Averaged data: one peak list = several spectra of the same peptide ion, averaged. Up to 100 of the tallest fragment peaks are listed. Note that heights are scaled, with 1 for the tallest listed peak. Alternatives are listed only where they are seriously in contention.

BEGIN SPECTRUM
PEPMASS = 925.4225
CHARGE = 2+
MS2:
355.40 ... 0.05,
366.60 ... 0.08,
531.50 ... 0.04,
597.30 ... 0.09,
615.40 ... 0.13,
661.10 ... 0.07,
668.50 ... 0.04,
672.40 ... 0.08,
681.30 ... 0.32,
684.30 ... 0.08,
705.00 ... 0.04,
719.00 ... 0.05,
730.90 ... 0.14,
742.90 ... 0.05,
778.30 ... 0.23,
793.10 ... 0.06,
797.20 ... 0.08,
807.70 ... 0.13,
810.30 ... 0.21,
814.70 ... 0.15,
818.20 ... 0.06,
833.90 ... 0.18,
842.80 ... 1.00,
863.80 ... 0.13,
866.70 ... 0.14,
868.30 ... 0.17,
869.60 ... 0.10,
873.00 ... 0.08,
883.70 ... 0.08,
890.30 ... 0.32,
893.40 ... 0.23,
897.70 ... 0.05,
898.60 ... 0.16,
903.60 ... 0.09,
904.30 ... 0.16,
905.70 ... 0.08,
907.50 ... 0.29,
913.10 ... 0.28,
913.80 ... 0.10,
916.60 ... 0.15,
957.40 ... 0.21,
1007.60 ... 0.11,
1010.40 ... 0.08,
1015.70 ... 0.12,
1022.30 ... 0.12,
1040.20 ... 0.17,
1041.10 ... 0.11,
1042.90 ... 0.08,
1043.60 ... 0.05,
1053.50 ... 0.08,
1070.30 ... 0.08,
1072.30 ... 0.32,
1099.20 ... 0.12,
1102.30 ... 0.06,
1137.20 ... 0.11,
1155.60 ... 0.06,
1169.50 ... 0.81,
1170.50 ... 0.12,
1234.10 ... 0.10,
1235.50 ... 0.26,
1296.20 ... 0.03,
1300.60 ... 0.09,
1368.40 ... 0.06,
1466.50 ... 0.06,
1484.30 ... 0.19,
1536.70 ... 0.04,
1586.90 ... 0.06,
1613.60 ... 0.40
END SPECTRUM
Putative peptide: TVIDSVYDFEDTVEAF, 99%
Bonds covered: 7 of 15
Species: Schizosaccharomyces pombe
Ion assignments:
mz,ion
597.30,b6-H2O
615.40,b6
681.30,y6
778.30,b7
810.30,y7
893.40,b8
916.60,precursor-H2O^2+
957.40,y8
1072.30,y9
1169.50,b10
1170.50,b10 M+1
1235.50,y10
1466.50,b13-H2O
1536.70,y13
1613.60,b14

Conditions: Taxon: Schizosaccharomyces pombe. Fragmentation was done with CID. MS2 resolution: low (0.5 m/z tolerance).